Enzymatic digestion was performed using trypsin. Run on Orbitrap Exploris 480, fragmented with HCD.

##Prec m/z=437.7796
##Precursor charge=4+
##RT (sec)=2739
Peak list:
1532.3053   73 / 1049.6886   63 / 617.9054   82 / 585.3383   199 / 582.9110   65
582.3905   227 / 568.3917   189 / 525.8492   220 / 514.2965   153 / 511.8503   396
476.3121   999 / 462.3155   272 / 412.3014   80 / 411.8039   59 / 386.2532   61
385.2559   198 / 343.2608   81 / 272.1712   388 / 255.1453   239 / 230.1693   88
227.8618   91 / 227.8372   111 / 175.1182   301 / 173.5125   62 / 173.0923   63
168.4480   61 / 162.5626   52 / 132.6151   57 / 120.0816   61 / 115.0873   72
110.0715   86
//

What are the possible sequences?
(tmt)-LLLRPEVLAEIPR
Reliability: near certain

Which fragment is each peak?
y1	175.1182
tag ion	230.1693
y2-17	255.1453
y2	272.1712
b1	343.2608
y3	385.2559
b6^2	476.3121
y4	514.2965
b7^2	525.8492
b8^2	582.3905
y5	585.3383
b9^2	617.9054

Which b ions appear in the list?
b1, b6, b7, b8 and b9.

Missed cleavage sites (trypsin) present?
None.

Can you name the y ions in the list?
y1, y2, y3, y4 and y5.

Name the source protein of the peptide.
Pappalysin-2 (PAPPA2, Q9BXP8), residues 272 to 284.